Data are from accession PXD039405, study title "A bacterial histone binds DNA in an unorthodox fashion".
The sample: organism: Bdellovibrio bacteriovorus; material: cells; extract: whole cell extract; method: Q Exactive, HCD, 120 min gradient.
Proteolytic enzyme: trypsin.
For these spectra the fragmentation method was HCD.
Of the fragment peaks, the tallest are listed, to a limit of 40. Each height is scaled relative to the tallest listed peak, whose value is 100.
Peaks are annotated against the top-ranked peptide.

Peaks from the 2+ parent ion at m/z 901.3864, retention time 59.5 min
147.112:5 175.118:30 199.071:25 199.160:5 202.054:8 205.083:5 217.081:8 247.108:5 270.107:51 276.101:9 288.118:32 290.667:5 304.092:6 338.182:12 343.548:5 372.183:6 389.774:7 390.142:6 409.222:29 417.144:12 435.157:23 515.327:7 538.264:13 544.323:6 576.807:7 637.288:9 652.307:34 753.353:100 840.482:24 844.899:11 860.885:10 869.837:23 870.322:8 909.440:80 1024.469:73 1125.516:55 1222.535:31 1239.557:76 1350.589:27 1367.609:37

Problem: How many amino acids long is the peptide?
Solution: Peptide length = 16 residues.

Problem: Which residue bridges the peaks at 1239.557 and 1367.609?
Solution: The interval measures 128.052 and matches glutamine (Q), residue mass 128.059.

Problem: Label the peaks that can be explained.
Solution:
175.118 y1
199.071 b2-H2O
217.081 b2
270.107 b3-H2O
276.101 int(M[+15.9949]Q)
288.118 b3
338.182 y2
390.142 int(M[+15.9949]QN)
409.222 y3
417.144 b4-H2O
435.157 b4
538.264 y4
652.307 y5
753.353 y6
909.440 y8
1024.469 y9
1125.516 y10
1222.535 y11-NH3
1239.557 y11
1350.589 y12-NH3
1367.609 y12

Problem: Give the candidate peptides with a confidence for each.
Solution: DTAM[+15.9949]QNTDGVTNEAYR
Reliability: very strong, 99%

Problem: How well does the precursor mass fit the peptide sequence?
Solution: The mass error is -0.1 ppm, as the calculated m/z is 901.3865.

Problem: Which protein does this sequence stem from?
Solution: Porin (Bd0425, Q6MQN6, Bdellovibrio bacteriovorus), residues 43 to 58.

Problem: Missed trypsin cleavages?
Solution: It has none.

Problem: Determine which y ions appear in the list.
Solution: y1, y2, y3, y4, y5, y6, y8, y9, y10, y11 and y12.